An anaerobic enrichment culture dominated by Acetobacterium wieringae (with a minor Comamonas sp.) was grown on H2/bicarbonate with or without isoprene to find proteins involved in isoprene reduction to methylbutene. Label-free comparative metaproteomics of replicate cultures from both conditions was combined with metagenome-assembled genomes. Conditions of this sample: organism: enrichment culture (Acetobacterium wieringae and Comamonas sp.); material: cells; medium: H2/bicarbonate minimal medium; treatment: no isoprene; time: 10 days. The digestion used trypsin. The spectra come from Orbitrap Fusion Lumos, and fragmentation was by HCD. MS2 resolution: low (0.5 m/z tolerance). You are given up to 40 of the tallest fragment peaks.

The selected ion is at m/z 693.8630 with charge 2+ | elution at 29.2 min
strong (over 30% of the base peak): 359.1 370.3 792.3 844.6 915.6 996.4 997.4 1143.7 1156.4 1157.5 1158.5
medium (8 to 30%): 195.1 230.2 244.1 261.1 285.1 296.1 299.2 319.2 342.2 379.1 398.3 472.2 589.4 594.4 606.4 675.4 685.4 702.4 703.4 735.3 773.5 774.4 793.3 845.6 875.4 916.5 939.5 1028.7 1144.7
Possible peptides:
  DQDLAAALAENKK (confidence 99%)
Molecular formula: C58H99N17O22; Calculated mass: 1385.7151 Da; Precursor error: -2.6 ppm; Explained intensity: 42%; Measured neutral mass: 1385.711 Da; Residues the ladder does not order: D1-Q2, A9-K13
Assigned peaks:
| m/z | ion |
|---|---|
| 589.4 | y5 |
| 702.4 | y6 |
| 773.5 | y7 |
| 844.6 | y8 |
| 915.6 | y9 |
| 1028.7 | y10 |
| 1143.7 | y11 |
| 244.1 | b2 |
| 359.1 | b3 |
| 472.2 | b4 |
| 342.2 | b3-NH3 |
| 703.4 | y6 iso1 |
| 774.4 | y7 iso1 |
| 845.6 | y8 iso1 |
| 916.5 | y9 iso1 |
| 1144.7 | y11 iso1 |